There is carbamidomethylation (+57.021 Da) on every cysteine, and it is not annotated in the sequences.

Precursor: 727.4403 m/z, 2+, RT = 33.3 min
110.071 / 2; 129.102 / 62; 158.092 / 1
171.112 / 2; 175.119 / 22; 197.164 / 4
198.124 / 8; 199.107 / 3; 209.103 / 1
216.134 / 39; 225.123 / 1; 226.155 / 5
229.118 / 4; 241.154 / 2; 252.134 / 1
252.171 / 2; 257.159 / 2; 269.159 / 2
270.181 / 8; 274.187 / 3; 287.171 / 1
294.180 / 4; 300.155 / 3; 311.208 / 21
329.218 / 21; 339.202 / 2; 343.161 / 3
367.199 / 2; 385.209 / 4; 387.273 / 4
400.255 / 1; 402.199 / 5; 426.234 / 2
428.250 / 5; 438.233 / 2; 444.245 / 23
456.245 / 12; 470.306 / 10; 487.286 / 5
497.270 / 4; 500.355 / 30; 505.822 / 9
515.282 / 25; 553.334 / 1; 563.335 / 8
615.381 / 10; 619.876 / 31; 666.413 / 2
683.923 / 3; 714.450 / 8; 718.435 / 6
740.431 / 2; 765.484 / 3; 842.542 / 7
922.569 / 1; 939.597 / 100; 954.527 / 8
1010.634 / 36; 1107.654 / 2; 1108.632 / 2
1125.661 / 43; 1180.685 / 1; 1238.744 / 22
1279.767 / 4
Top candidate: not identified

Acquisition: The biological source of the sample is Mus musculus. The study profiles post-translational modifications, especially lysine acetylation, of FLAG-tagged Dnmt3L immunoprecipitated from mouse embryonic stem cells. The aim is to find acetylated lysines that control Dnmt3L protein stability and the cells' developmental potential. A single gel-LC-MS/MS run is deposited. Conditions of this sample: strain: embryonic stem cells; material: FLAG immunoprecipitate, gel band near 50 kDa; extract: anti-FLAG immunoprecipitation, in-gel trypsin/LysC digest. The proteins underwent trypsin digestion. The instrument was Q Exactive.